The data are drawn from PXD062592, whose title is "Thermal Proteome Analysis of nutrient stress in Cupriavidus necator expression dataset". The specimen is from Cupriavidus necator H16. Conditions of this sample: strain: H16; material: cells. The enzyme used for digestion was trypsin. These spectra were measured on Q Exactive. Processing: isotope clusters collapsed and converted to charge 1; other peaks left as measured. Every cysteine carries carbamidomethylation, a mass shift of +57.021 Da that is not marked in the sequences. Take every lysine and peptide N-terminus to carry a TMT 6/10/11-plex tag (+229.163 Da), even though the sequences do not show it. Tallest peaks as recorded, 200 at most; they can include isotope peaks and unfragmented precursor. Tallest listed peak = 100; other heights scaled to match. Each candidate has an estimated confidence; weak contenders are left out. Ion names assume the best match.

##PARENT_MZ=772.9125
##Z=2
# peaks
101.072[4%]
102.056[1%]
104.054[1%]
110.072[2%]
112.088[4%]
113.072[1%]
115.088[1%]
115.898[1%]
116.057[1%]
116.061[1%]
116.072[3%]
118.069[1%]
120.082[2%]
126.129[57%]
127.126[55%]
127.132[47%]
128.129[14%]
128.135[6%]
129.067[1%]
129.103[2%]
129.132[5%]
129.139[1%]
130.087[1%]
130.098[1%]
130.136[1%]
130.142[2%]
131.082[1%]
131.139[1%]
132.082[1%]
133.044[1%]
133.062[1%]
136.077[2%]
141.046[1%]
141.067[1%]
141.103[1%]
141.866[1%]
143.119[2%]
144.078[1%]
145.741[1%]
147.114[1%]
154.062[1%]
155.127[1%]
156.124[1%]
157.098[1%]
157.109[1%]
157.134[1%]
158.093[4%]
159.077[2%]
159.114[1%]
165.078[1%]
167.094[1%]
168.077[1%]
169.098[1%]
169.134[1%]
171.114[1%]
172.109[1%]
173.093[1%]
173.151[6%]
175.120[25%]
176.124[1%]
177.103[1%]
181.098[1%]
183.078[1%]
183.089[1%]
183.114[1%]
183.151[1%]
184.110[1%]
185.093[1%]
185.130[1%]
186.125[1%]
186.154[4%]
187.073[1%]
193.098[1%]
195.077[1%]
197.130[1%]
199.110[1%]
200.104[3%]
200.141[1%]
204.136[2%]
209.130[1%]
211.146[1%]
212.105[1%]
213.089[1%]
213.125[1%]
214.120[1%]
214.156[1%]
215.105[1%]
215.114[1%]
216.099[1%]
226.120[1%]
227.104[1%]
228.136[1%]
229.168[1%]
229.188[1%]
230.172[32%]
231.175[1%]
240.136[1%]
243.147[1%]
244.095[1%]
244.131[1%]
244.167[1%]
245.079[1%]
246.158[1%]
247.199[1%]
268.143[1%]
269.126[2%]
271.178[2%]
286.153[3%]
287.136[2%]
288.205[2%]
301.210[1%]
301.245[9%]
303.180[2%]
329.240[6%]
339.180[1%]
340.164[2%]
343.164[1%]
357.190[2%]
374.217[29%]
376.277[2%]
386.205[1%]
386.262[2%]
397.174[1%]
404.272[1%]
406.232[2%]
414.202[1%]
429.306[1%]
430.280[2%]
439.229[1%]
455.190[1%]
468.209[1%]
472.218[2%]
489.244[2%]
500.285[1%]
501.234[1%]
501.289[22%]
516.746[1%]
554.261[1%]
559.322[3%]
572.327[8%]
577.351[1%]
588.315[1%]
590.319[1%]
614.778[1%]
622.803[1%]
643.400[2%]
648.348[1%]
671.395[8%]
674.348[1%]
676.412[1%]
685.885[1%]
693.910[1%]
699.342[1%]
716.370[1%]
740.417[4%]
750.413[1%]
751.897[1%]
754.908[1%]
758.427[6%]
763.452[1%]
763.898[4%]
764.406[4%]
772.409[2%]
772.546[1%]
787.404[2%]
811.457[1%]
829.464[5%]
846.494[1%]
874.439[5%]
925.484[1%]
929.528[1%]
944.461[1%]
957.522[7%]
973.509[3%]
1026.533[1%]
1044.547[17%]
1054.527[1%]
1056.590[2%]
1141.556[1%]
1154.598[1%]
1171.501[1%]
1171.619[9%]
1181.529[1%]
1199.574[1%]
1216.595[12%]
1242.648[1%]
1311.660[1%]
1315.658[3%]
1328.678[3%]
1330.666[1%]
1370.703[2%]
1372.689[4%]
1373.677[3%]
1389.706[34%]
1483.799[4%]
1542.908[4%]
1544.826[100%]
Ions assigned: 101.072 [Q immonium], 112.088 [R-NH3 immonium], 126.129 [reporter], 127.126 [reporter], 127.132 [reporter], 128.129 [reporter], 128.135 [reporter], 129.132 [reporter], 129.139 [reporter], 130.136 [reporter], 130.142 [reporter], 131.082 [internal SA-CO], 131.139 [reporter], 141.067 [internal SA-H2O], 143.119 [internal AV-CO], 157.109 [y1-H2O], 158.093 [y1-NH3], 159.077 [internal SA], 171.114 [internal AV], 172.109 [internal AQ-CO], 175.120 [y1], 176.124 [y1 isotope], 187.073 [internal DA], 200.104 [internal AQ], 200.141 [internal QV-CO], 215.105 [internal VD], 228.136 [internal QV], 230.172 [tag ion], 231.175 [tag ion isotope], 244.095 [internal GDA], 269.126 [internal SAQ-H2O], 286.153 [y2-NH3], 287.136 [internal SAQ], 301.245 [a1], 303.180 [y2], 329.240 [b1], 343.164 [internal QVD], 357.190 [y3-NH3], 374.217 [y3], 386.205 [internal VSAQ], 386.262 [b2], 414.202 [internal AQVD], 472.218 [y4-NH3], 489.244 [y4], 501.289 [b3], 572.327 [b4], 588.315 [y5], 643.400 [a5], 671.395 [b5], 699.342 [y6-NH3], 716.370 [y6], 740.417 [b6-H2O], 758.427 [b6], 787.404 [y7], 811.457 [b7-H2O], 829.464 [b7], 874.439 [y8], 929.528 [a8], 957.522 [b8], 973.509 [y9], 1026.533 [y10-H2O], 1044.547 [y10], 1056.590 [b9], 1141.556 [y11-H2O], 1154.598 [b10-NH3], 1171.619 [b10], 1199.574 [y12-NH3], 1216.595 [y12], 1242.648 [b11], 1370.703 [b12], 1544.826 [parent]
Matches:
* VGDAVSAQVDAQR (99%)
Formula: C61[13C]4H110N19[15N]O23
Calculated mass: 1543.8157 Da
Error: -3.4 ppm
Explained intensity: 76%
Backbone bonds with an ion: 12 of 12